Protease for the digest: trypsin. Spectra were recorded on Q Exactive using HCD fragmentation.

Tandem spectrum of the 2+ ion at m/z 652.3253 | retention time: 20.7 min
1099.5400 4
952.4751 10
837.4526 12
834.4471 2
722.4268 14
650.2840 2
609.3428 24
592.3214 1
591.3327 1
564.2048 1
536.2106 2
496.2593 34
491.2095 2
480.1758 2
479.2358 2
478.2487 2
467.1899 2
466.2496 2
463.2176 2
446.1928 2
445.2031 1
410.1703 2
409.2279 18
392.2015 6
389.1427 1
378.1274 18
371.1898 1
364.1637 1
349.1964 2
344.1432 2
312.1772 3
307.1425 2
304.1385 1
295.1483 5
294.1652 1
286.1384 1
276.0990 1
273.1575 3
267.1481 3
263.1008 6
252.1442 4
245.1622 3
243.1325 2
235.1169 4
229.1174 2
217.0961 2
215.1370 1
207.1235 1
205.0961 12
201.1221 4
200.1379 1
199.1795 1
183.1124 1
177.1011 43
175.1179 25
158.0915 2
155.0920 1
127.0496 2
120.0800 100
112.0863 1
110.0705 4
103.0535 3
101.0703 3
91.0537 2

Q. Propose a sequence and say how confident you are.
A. GFFDDLISPHR [99%]

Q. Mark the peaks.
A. 110.07 is H immonium, 112.09 is R-NH3 immonium, 120.08 is F immonium, 158.09 is y1-NH3, 175.12 is y1, 177.10 is a2, 183.11 is internal IS-H2O, 201.12 is internal IS, 205.10 is b2, 207.12 is internal PH-CO, 229.12 is internal DL, 235.12 is internal PH, 263.10 is internal FD, 294.17 is y2-H2O, 295.15 is y2-NH3, 312.18 is y2, 344.14 is internal DDL, 378.13 is internal FDD, 392.20 is y3-NH3, 409.23 is y3, 410.17 is internal FFD, 467.19 is b4, 478.25 is y4-H2O, 479.24 is y4-NH3, 491.21 is internal FDDL, 496.26 is y4, 564.20 is b5-H2O, 591.33 is y5-H2O, 592.32 is y5-NH3, 609.34 is y5, 722.43 is y6, 837.45 is y7, 952.48 is y8, 1099.54 is y9

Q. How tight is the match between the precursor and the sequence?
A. Against the calculated m/z of 652.3251, the error is +0.3 ppm.